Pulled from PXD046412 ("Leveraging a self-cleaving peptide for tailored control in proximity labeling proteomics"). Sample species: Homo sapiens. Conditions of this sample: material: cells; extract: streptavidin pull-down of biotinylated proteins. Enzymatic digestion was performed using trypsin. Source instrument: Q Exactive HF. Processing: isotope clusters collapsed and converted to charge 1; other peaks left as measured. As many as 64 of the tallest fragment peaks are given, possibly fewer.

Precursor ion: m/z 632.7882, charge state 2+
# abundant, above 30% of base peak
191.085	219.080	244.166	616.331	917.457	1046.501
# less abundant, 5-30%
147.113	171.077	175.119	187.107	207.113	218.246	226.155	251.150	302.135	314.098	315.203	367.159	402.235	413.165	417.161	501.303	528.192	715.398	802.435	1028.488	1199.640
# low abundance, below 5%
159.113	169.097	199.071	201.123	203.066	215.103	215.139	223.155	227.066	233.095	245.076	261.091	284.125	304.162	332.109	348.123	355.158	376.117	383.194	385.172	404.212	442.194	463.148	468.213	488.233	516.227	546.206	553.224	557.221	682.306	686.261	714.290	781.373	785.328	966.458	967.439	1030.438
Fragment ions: y1 at 147.113, internal-SV-CO at 159.113, internal-AP at 169.097, internal-SV at 187.107, a2 at 191.085, internal-DS at 203.066, internal-VD at 215.103, b2 at 219.080, y2-H2O at 226.155, internal-ED-H2O at 227.066, internal-ME-CO at 233.095, y2 at 244.166, internal-ED at 245.076, internal-ME at 261.091, internal-DSV-H2O at 284.125, internal-DSV at 302.135, internal-EDS-H2O at 314.098, y3 at 315.203, internal-EDS at 332.109, b3 at 348.123, internal-MED at 376.117, y4 at 402.235, internal-DSVD at 417.161, b4 at 463.148, y5 at 501.303, y6 at 616.331, y7 at 715.398, y8 at 802.435, y9 at 917.457, y10-H2O at 1028.488, y10 at 1046.501
Candidates:
1. SMEDSVDVSAPK [confident, 99%]
Modifications: none
Molecular formula: C51H85N13O22S
Calculated monoisotopic mass: 1263.5653 Da
Share of listed intensity explained: 78%
Bond coverage: 10 of 11
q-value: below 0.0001
Protein's organism: Homo sapiens
Observed mass: 1263.562 Da
Residues whose order the peaks leave open: S1-M2